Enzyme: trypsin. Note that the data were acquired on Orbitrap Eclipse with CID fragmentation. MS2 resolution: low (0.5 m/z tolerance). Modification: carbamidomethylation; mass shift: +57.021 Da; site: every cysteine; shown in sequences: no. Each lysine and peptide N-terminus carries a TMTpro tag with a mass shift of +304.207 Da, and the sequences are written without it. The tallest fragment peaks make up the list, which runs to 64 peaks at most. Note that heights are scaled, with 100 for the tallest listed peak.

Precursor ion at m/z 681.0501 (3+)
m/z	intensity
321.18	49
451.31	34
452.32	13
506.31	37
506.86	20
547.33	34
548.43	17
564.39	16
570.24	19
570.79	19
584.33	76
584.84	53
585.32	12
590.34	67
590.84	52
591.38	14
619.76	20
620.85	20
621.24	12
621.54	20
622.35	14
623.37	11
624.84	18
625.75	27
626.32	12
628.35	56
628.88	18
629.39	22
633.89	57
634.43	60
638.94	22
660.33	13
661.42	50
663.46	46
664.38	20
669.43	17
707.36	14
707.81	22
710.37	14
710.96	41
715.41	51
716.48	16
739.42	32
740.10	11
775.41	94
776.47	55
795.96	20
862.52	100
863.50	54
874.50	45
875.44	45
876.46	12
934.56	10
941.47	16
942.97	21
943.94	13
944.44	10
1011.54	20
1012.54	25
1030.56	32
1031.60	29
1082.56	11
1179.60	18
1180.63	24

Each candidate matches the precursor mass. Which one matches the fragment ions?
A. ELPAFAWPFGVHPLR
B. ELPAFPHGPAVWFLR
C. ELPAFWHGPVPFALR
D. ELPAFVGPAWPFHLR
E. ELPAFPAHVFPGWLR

ELPAFPAHVFPGWLR, listed as E.

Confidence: firm, 99%
Identified fragments:
628.35	y(5)+
775.41	y(6)+
874.50	y(7)+
1011.54	y(8)+
506.31	y(8)++
1082.56	y(9)+
1179.60	y(10)+
590.34	y(10)++
547.33	b(2)+
715.41	b(4)+
862.52	b(5)+
1030.56	b(7)+
584.33	b(8)++
633.89	b(9)++
707.36	b(10)++
626.32	b(3)-H2O+
941.47	b(6)-H2O+
1012.54	b(7)-H2O+
624.84	b(9)-H2O++
548.43	b(2)+ isotope
716.48	b(4)+ isotope
776.47	y(6)+ isotope
863.50	b(5)+ isotope